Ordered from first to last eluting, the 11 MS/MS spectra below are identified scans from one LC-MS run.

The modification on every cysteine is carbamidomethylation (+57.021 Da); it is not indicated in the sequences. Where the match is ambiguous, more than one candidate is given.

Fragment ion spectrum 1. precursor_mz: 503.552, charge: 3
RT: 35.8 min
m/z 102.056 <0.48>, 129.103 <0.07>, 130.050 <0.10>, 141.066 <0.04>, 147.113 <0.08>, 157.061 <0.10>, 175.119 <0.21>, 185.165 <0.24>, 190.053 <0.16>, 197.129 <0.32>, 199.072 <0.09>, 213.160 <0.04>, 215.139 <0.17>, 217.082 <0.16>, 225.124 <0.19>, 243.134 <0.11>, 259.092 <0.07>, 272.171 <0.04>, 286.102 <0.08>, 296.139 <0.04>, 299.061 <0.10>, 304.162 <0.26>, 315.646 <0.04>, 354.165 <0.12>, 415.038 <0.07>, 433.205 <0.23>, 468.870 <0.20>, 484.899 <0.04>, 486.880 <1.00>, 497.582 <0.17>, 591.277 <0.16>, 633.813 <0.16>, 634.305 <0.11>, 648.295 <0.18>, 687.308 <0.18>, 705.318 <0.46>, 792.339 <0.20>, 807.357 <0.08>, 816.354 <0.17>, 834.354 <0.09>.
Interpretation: ELESSEEGGSAEER
ID confidence: almost certain, 99%
Close rivals: none in contention
Mods: none
Intensity explained: 50%
Species: Homo sapiens
Fragment ions:
  102.056 a1+
  175.119 y1+
  199.072 int. ES-H2O
  215.139 a2+
  217.082 int. ES
  225.124 b2-H2O+
  243.134 b2+
  259.092 int. EE
  296.139 y5++
  304.162 y2+
  315.646 y6-H2O++
  354.165 b3-H2O+
  433.205 y3+
  591.277 y5+
  648.295 y6+
  687.308 y7-H2O+
  705.318 y7+
  816.354 y8-H2O+
  834.354 y8+

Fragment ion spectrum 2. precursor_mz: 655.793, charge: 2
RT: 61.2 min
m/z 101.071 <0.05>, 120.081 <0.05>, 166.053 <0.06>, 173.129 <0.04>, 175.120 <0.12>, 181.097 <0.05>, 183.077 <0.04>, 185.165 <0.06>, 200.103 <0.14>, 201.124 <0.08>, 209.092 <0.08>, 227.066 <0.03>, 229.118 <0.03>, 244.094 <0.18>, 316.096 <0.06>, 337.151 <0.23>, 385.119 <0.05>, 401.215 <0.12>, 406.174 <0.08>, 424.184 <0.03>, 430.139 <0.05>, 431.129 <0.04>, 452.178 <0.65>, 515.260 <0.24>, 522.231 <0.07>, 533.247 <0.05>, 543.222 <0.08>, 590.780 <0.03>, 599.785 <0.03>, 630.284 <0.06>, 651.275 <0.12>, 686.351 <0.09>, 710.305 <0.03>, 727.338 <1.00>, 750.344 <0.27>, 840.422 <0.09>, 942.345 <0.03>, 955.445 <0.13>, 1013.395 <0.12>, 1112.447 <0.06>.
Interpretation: EPQDLPDNPER selected as M+1
ID confidence: highly likely, 90%
Close rivals: none in contention
Mods: none
Intensity explained: 66%
Species: Homo sapiens
Fragment ions:
  101.071 imm Q
  175.120 y1+
  201.124 int. DL-CO
  209.092 b2-H2O+
  229.118 int. DL
  244.094 int. QD
  337.151 b3-H2O+
  401.215 y3+
  424.184 int. PDNP
  452.178 b4-H2O+
  515.260 y4+
  533.247 y9-H2O++
  590.780 y10++
  630.284 y5+
  710.305 y6-NH3+
  727.338 y6+
  840.422 y7+
  955.445 y8+

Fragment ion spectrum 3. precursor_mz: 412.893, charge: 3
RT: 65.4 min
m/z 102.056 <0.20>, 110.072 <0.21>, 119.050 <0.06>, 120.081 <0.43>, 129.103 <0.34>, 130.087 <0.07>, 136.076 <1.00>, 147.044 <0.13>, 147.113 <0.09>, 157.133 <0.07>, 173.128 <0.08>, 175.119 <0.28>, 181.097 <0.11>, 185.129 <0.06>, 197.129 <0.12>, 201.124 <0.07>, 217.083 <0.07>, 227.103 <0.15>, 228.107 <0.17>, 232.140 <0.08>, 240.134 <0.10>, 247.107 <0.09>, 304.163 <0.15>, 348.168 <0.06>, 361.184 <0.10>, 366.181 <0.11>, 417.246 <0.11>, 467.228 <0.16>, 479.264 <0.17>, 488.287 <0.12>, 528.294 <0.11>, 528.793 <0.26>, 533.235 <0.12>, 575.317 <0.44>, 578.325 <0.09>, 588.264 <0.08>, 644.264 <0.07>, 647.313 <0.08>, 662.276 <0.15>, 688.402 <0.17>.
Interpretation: YQEKISALER
ID confidence: almost certain, 99%
Close rivals: none in contention
Mods: none
Intensity explained: 48%
Species: Homo sapiens
Fragment ions:
  102.056 imm E
  136.076 imm Y
  157.133 int. AL-CO
  173.128 int. IS-CO
  175.119 y1+
  185.129 int. AL
  201.124 int. IS
  304.163 y2+
  417.246 y3+
  488.287 y4+
  528.294 y9-H2O++
  528.793 y9-NH3++
  575.317 y5+
  688.402 y6+

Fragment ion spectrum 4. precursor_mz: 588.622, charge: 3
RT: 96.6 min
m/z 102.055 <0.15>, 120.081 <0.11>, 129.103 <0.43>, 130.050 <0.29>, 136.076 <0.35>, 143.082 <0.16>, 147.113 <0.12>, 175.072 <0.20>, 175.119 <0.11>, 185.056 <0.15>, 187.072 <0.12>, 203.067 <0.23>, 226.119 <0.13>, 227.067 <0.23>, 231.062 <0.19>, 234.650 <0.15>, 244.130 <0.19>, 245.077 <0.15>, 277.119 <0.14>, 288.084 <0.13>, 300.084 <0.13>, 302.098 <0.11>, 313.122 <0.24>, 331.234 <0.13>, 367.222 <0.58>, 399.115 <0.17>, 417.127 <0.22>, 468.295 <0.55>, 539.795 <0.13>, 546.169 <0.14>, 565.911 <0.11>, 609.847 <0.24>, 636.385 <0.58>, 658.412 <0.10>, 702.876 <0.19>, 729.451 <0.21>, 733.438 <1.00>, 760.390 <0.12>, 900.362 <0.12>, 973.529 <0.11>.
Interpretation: [Carbamyl]-SDNGELEDKPPAPPVR
ID confidence: highly likely, 90%
Close rivals: none in contention
Mods: carbamylation on the N-terminus
Intensity explained: 40%
Species: Homo sapiens
Fragment ions:
  102.055 imm E
  175.119 y1+
  234.650 y4++
  367.222 y7++
  468.295 y4+
  609.847 y11++
  636.385 y6+
  702.876 y13++
  733.438 y7+

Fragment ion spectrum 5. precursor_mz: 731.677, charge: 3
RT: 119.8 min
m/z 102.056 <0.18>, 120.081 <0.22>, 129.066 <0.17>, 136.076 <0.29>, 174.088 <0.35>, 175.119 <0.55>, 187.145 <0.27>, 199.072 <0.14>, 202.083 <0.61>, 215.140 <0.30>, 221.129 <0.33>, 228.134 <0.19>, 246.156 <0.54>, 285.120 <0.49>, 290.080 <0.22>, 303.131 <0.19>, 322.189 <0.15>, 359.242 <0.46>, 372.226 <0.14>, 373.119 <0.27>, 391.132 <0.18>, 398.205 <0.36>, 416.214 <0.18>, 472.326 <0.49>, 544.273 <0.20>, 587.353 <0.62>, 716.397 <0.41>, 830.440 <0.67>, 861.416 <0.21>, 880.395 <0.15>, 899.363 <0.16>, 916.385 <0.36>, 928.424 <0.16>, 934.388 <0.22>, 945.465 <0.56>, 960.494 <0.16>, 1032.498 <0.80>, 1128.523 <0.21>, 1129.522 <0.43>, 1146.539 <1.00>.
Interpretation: NSTLQCETINSDNEDLLAR
ID confidence: almost certain, 99%
Close rivals: none in contention
Mods: only the fixed ones
Intensity explained: 84%
Species: Homo sapiens
Fragment ions:
  102.056 imm E
  174.088 a2+
  175.119 y1+
  187.145 int. TL-CO
  202.083 b2+
  215.140 int. TL
  228.134 int. IN
  246.156 y2+
  285.120 b3-H2O+
  290.080 int. CE
  303.131 b3+
  359.242 y3+
  373.119 int. CET-H2O
  391.132 int. CET
  398.205 b4-H2O+
  416.214 b4+
  472.326 y4+
  544.273 b5+
  587.353 y5+
  716.397 y6+
  830.440 y7+
  880.395 y15-H2O++
  916.385 b8-H2O+
  934.388 b8+
  945.465 y8+
  1032.498 y9+
  1128.523 y10-H2O+
  1129.522 y10-NH3+
  1146.539 y10+

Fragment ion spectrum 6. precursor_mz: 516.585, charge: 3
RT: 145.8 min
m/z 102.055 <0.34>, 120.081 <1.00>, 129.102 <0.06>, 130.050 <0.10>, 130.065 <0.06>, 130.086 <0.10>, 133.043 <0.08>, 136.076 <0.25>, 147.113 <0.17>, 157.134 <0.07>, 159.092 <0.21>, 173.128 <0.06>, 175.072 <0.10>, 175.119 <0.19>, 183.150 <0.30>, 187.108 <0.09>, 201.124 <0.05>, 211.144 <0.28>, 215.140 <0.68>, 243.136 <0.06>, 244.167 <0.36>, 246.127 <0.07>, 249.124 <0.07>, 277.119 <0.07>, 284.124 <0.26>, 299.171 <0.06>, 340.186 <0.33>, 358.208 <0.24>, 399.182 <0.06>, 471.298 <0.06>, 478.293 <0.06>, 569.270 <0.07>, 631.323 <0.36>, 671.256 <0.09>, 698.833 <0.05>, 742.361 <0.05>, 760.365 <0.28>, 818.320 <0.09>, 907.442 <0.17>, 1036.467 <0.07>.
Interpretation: DSVPLEFECINPK
ID confidence: almost certain, 99%
Close rivals: none in contention
Mods: only the fixed ones
Intensity explained: 79%
Species: Homo sapiens
Fragment ions:
  102.055 imm E
  120.081 imm F
  129.102 y1-H2O+
  130.086 y1-NH3+
  133.043 imm C(cam)
  147.113 y1+
  175.072 a2+
  183.150 int. PL-CO
  187.108 int. SV
  211.144 int. PL
  215.140 int. LE-CO
  243.136 int. LE
  244.167 y2+
  249.124 int. EF-CO
  277.119 int. EF
  284.124 b3-H2O+
  340.186 int. PLE
  358.208 y3+
  399.182 b4+
  471.298 y4+
  631.323 y5+
  742.361 y6-H2O+
  760.365 y6+
  907.442 y7+
  1036.467 y8+

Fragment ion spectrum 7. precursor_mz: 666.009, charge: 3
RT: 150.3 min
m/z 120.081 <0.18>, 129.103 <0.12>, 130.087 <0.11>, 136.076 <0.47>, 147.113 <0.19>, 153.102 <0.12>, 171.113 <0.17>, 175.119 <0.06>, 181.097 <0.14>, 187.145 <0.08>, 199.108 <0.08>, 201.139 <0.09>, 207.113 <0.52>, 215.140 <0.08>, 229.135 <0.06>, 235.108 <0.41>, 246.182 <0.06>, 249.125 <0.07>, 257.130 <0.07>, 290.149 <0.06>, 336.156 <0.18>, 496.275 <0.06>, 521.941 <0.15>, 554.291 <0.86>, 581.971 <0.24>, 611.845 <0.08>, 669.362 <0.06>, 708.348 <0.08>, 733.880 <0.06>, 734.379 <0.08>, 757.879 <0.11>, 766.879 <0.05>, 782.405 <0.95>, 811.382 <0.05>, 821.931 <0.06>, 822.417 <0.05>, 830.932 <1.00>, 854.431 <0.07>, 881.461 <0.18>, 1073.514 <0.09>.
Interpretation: AYTPPEDLQSRLESYVK
ID confidence: almost certain, 99%
Close rivals: none in contention
Mods: none
Intensity explained: 77%
Species: Homo sapiens
Fragment ions:
  129.103 y1-H2O+
  130.087 y1-NH3+
  136.076 imm Y
  147.113 y1+
  171.113 int. TP-CO
  181.097 int. TP-H2O
  199.108 int. TP
  207.113 a2+
  235.108 b2+
  246.182 y2+
  336.156 b3+
  496.275 y4+
  554.291 y14+++
  611.845 y10++
  669.362 y11++
  733.880 y12++
  734.379 y12++ isotope
  782.405 y13++
  821.931 y14-H2O++
  822.417 y14-NH3++
  830.932 y14++
  881.461 y15++

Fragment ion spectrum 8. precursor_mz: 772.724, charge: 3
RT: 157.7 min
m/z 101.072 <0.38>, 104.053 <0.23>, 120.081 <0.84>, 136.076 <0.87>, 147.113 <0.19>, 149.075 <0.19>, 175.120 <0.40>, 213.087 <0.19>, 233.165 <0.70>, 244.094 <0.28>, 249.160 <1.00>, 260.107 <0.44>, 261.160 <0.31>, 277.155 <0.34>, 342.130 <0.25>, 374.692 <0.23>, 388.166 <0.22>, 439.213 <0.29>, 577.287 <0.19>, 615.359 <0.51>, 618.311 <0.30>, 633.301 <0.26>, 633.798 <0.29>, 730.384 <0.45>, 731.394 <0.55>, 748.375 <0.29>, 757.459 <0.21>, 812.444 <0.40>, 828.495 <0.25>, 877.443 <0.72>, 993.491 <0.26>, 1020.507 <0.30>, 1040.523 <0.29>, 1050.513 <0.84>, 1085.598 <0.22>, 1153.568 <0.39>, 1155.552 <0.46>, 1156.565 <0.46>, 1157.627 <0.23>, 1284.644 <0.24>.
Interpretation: YLPRPANPDEIGN[Deamidated]FIDENLK
ID confidence: highly likely, 90%
Close rivals: none in contention
Mods: deamidation on N13
Intensity explained: 53%
Species: Homo sapiens
Fragment ions:
  120.081 imm F
  136.076 imm Y
  147.113 y1+
  213.087 int. PD
  233.165 int. FI-CO
  244.094 int. EN
  249.160 a2+
  261.160 int. FI
  277.155 b2+
  342.130 int. PDE
  577.287 b10++
  618.311 y5+
  731.394 y6+
  812.444 b7+
  993.491 y8+
  1020.507 y18++
  1050.513 y9+
  1153.568 b10+

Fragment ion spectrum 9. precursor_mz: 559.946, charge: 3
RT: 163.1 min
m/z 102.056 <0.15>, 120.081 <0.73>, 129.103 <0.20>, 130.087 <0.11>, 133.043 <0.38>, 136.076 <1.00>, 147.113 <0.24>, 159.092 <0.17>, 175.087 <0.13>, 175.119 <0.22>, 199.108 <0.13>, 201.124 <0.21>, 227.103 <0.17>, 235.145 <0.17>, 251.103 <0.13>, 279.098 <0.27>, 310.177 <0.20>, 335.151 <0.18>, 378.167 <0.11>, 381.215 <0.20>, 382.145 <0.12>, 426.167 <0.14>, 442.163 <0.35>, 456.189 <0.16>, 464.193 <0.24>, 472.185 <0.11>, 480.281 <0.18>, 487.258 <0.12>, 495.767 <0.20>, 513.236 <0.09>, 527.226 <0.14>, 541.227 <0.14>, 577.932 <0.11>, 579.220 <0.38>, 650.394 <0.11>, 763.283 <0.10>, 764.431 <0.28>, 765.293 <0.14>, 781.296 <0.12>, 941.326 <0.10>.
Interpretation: YDYVFPENGLVAYK
ID confidence: almost certain, 99%
Close rivals: none in contention
Mods: none
Intensity explained: 61%
Species: Homo sapiens
Fragment ions:
  102.056 imm E
  120.081 imm F
  129.103 y1-H2O+
  130.087 y1-NH3+
  136.076 imm Y
  147.113 y1+
  199.108 int. PE-CO
  227.103 int. PE
  251.103 a2+
  279.098 b2+
  310.177 y2+
  378.167 int. DYV
  381.215 y3+
  442.163 b3+
  480.281 y4+
  487.258 y9-NH3++
  495.767 y9++
  513.236 a4+
  541.227 b4+
  650.394 y6+
  764.431 y7+

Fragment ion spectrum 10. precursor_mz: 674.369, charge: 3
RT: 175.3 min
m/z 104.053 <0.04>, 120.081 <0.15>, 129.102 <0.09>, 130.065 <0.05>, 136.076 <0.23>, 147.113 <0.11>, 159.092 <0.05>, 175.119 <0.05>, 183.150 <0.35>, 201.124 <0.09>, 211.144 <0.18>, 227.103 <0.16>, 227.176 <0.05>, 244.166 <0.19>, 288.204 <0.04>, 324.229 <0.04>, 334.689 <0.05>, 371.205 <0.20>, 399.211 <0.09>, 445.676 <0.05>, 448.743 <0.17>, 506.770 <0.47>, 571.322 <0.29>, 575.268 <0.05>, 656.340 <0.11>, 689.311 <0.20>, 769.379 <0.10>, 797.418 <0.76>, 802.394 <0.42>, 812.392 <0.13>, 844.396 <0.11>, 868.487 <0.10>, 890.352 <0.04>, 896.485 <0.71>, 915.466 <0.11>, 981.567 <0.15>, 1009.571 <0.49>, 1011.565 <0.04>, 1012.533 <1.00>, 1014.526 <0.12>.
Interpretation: RVN[Deamidated]SLPEVLPILNSDEPK
ID confidence: almost certain, 99%
Close rivals: none in contention
Mods: deamidation on N3
Intensity explained: 80%
Species: Homo sapiens
Fragment ions:
  129.102 y1-H2O+
  147.113 y1+
  183.150 int. LP-CO
  201.124 int. SL
  211.144 int. LP
  227.103 int. PE
  227.176 int. IL
  244.166 y2+
  324.229 int. LPI
  334.689 b6++
  371.205 b3+
  399.211 b7++
  448.743 b8++
  506.770 y9++
  571.322 b5+
  575.268 y5+
  689.311 y6+
  797.418 b7+
  802.394 y7+
  868.487 a8+
  896.485 b8+
  1009.571 b9+
  1012.533 y9+

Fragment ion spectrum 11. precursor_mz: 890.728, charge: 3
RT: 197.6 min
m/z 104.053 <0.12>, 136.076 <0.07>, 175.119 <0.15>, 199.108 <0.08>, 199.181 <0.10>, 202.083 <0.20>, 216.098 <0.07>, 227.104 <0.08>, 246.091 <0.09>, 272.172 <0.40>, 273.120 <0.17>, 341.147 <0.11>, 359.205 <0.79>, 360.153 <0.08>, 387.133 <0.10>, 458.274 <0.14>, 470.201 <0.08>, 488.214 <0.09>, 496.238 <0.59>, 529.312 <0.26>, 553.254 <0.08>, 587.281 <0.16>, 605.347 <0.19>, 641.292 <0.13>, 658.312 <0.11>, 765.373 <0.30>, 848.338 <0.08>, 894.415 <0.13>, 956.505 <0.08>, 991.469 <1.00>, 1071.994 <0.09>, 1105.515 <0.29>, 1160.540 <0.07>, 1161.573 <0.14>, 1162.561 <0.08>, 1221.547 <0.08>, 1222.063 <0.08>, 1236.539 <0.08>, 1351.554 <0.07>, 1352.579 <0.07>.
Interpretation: NSASQVASSLENMDMNPECFVSPR
ID confidence: almost certain, 99%
Close rivals: none in contention
Mods: only the fixed ones
Intensity explained: 81%
Species: Homo sapiens
Fragment ions:
  104.053 imm M
  175.119 y1+
  199.108 int. PE-CO
  202.083 b2+
  216.098 int. SQ
  227.104 int. PE
  246.091 int. NM
  272.172 y2+
  273.120 b3+
  341.147 int. NPE
  359.205 y3+
  360.153 b4+
  387.133 int. PEC
  458.274 y4+
  470.201 b5-H2O+
  488.214 b5+
  496.238 y8++
  553.254 y9++
  587.281 b6+
  605.347 y5+
  641.292 b7-NH3+
  658.312 b7+
  765.373 y6+
  894.415 y7+
  991.469 y8+
  1105.515 y9+

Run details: The biological source of the sample is Homo sapiens. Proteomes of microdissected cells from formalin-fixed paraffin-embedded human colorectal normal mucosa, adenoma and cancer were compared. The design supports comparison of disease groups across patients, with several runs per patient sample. The sample was digested using trypsin. For these spectra the fragmentation method was HCD.